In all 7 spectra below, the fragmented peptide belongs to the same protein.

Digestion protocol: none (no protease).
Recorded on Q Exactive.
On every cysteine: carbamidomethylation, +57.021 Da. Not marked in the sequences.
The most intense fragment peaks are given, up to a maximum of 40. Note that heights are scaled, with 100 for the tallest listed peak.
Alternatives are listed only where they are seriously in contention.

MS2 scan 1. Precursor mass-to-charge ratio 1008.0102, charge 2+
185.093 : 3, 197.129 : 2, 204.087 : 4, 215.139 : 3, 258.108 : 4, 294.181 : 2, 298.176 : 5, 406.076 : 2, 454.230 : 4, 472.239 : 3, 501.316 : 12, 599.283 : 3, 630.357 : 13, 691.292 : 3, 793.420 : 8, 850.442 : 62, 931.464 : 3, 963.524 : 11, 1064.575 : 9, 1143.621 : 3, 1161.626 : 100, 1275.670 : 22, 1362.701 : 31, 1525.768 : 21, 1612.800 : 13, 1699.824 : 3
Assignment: LTTSSYSNPTIGYENRVL (0.99)
Peak annotations: y10 (1161.626); y7 (850.442); y12 (1362.701); y11 (1275.670); y13 (1525.768); y14 (1612.800); y5 (630.357); y4 (501.316); y8 (963.524); y9 (1064.575); y6 (793.420); b3-H2O (298.176); y15 (1699.824); y10-H2O (1143.621); b5-H2O (472.239); b2 (215.139); b2-H2O (197.129)

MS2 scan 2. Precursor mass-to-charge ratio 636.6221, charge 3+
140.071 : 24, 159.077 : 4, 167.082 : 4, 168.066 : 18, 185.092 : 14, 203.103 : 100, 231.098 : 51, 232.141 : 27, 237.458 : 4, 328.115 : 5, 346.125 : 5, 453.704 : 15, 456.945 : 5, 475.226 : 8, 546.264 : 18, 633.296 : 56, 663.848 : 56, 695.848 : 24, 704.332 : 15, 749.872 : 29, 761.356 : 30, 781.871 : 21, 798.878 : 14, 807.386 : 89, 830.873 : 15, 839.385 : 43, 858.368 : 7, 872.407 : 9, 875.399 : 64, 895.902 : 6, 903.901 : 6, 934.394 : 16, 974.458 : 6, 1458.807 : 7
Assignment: TEDGDM[Oxidation]RLVNGASANEGR (0.99)
Peak annotations: a2 (203.103); y16-CH4SO++ (807.386); y9 (875.399); y6 (633.296); y13-CH4SO++ (663.848); b2 (231.098); y16++ (839.385); y8 (761.356); y15-CH4SO++ (749.872); y2 (232.141); y13++ (695.848); y15++ (781.871); y5 (546.264); b8 (934.394); y7 (704.332); y16-NH3++ (830.873); y4 (475.226); y9-NH3 (858.368); y10 (974.458); y17++ (903.901); b3-H2O (328.115); b3 (346.125); internal AS (159.077)

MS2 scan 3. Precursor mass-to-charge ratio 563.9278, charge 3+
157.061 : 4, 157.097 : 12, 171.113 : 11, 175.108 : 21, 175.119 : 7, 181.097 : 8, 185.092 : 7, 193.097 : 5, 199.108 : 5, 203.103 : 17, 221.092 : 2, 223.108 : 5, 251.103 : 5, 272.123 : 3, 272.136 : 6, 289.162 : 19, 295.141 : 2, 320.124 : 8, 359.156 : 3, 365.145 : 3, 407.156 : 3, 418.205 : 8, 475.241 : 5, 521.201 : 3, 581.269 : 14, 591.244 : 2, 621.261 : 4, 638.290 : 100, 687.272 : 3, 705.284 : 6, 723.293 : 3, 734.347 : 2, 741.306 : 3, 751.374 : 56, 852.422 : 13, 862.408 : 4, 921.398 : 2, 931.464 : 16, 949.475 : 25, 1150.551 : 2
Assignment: TTSSYSNPTIGYENR (0.99)
Peak annotations: y5 (638.290); y6 (751.374); y8 (949.475); a2 (175.108); y2 (289.162); b2 (203.103); y8-H2O (931.464); y4 (581.269); y7 (852.422); internal IG (171.113); internal PT-H2O (181.097); y3 (418.205); b2-H2O (185.092); y1 (175.119); y2-NH3 (272.136); internal SY (251.103); internal GY-CO (193.097); internal SY-CO (223.108); internal PT (199.108); y8++ (475.241); y5-NH3 (621.261); b7 (741.306); b7-H2O (723.293); internal YEN (407.156); internal YSN (365.145); b3-H2O (272.123); b4-H2O (359.156); y6-NH3 (734.347); y10 (1150.551); internal GY (221.092); b9-H2O (921.398)

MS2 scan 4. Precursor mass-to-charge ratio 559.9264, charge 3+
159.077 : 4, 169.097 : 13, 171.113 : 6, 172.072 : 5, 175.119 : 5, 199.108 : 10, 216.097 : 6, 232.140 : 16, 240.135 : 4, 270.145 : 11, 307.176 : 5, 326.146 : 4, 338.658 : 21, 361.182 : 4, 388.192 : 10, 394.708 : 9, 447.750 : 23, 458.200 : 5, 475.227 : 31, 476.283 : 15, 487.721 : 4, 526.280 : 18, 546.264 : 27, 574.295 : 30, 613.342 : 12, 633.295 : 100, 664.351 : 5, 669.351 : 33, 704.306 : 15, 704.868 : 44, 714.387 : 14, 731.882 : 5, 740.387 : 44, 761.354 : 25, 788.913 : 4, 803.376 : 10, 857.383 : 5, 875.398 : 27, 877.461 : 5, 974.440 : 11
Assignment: DGDM[Oxidation]RLVNGASANEGR (0.99)
Peak annotations: y6 (633.295); y4 (475.227); y5 (546.264); y9 (875.398); y8 (761.354); y2 (232.140); b6 (704.306); b9 (974.440); b7 (803.376); internal GAS (216.097); y1 (175.119); internal NG (172.072); y9-H2O (857.383); y4-NH3 (458.200); b9++ (487.721); internal AS (159.077); y3 (361.182)

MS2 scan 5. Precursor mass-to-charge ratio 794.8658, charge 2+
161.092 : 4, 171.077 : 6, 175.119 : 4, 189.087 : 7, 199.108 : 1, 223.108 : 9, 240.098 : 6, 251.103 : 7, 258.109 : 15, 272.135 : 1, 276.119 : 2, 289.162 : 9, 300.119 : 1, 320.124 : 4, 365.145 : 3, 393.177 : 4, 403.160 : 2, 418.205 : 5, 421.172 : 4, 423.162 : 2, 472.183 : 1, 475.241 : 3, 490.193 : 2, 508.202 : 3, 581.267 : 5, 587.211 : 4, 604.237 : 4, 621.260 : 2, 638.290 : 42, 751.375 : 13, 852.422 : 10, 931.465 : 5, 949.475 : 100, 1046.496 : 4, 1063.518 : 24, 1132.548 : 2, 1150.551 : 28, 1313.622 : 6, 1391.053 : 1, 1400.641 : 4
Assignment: TSSYSNPTIGYENR (0.99)
Peak annotations: y8 (949.475); y5 (638.290); y10 (1150.551); y9 (1063.518); b3-H2O (258.109); y6 (751.375); y7 (852.422); internal SY-CO (223.108); y2 (289.162); internal SY (251.103); b2 (189.087); y11 (1313.622); b2-H2O (171.077); y8-H2O (931.465); y4 (581.267); y3 (418.205); y1 (175.119); a2 (161.092); y9-NH3 (1046.496); y12 (1400.641); b4-H2O (421.172); internal YSN (365.145); y8++ (475.241); b5-H2O (508.202); y5-NH3 (621.260); y10-H2O (1132.548); b3 (276.119); y2-NH3 (272.135); internal PT (199.108)

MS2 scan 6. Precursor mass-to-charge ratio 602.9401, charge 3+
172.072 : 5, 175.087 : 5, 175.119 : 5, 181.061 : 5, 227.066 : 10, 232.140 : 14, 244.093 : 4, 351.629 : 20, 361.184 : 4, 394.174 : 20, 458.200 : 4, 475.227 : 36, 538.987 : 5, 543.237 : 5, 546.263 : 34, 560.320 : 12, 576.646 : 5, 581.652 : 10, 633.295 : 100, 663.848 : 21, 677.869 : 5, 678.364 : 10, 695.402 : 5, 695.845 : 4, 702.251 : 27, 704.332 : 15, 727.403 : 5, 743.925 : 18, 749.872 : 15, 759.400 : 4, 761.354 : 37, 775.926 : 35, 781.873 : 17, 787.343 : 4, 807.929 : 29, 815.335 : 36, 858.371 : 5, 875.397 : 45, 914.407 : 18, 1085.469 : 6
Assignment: EDGDM[Oxidation]RLVNGASANEGR (0.99)
Peak annotations: y6 (633.295); y9 (875.397); y8 (761.354); y4 (475.227); b7-H2O (815.335); y5 (546.263); b6-H2O (702.251); y13-CH4SO++ (663.848); b6-H2O++ (351.629); b8-H2O (914.407); y15++ (781.873); y15-CH4SO++ (749.872); y7 (704.332); y2 (232.140); b2-H2O (227.066); b10-H2O (1085.469); y1 (175.119); y9-NH3 (858.371); internal NG (172.072); b10-H2O++ (543.237); internal NE (244.093); y13++ (695.845); y4-NH3 (458.200); y3 (361.184)

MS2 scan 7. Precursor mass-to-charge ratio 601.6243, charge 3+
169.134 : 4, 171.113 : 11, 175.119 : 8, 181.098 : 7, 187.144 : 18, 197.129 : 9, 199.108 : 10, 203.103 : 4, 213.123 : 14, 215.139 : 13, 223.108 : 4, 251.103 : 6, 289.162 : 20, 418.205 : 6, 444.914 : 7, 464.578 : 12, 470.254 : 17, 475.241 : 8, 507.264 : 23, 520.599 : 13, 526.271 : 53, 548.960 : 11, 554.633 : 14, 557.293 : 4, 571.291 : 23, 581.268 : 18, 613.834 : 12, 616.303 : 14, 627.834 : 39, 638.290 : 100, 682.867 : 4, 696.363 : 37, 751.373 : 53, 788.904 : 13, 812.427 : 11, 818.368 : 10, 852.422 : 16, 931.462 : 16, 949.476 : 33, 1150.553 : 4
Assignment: LTTSSYSNPTIGYENR (0.99)
Peak annotations: y5 (638.290); y6 (751.373); y8 (949.476); y2 (289.162); a2 (187.144); y4 (581.268); y7 (852.422); y8-H2O (931.462); b2 (215.139); internal IG (171.113); internal PT (199.108); b2-H2O (197.129); y1 (175.119); y8++ (475.241); internal PT-H2O (181.098); internal SY (251.103); y3 (418.205); y10 (1150.553); internal SY-CO (223.108); internal TT (203.103)

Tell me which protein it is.
Galectin-3-binding protein (Lgals3bp, Q07797, Mus musculus).

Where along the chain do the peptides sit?
TEDGDMRLVNGASANEGR (19-36), EDGDMRLVNGASANEGR (20-36), DGDMRLVNGASANEGR (21-36), LTTSSYSNPTIGYENR (498-513), LTTSSYSNPTIGYENRVL (498-515), TTSSYSNPTIGYENR (499-513), TSSYSNPTIGYENR (500-513).

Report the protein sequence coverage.
Covered: 36 of 577 residues = 6%.